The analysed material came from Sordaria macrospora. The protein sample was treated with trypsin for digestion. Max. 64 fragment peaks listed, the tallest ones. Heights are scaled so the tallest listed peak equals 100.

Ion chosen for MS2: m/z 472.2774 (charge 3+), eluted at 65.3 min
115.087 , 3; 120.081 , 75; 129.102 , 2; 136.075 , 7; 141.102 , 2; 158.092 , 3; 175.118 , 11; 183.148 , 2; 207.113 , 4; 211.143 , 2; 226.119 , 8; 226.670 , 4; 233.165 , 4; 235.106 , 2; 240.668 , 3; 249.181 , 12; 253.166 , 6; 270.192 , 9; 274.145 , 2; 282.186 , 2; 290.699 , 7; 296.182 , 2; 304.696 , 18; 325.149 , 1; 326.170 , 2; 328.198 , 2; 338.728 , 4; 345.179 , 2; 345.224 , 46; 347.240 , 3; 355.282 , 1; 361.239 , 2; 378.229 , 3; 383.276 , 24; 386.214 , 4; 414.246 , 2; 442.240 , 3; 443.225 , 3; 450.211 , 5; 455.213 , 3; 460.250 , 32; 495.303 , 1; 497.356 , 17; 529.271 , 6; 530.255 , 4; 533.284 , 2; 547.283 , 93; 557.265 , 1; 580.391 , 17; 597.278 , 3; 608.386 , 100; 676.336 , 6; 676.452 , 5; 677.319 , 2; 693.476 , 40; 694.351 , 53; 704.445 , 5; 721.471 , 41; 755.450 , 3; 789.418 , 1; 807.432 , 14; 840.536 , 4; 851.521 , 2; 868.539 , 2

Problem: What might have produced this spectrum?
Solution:
#1 LRIPQIFSN(deam)GLR (very high, 99%)

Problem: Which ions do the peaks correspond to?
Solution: 120.081 Imm-F, 158.092 y1-NH3, 175.118 y1, 183.148 internal IP-CO, 207.113 internal FS-CO, 211.143 internal IP, 226.119 internal PQ, 235.106 internal FS, 240.668 b4²⁺, 253.166 b2-NH3, 270.192 b2, 274.145 y5²⁺, 296.182 b5-NH3²⁺, 304.696 b5²⁺, 328.198 y3-NH3, 345.224 y3, 355.282 a3, 361.239 b6²⁺, 383.276 b3, 442.240 y4-H2O, 443.225 y4-NH3, 460.250 y4, 495.303 internal RIPQ, 529.271 y5-H2O, 530.255 y5-NH3, 547.283 y5, 580.391 a5, 608.386 b5, 676.336 y6-H2O, 677.319 y6-NH3, 693.476 a6, 694.351 y6, 704.445 b6-NH3, 721.471 b6, 789.418 y7-H2O, 807.432 y7, 868.539 b7

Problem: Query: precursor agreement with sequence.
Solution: Since the calculated m/z is 472.2770, the error works out to +0.8 ppm.

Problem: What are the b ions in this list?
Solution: b2, b3, b4, b5, b6 and b7.

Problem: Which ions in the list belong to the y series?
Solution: y1, y3, y4, y5, y6 and y7.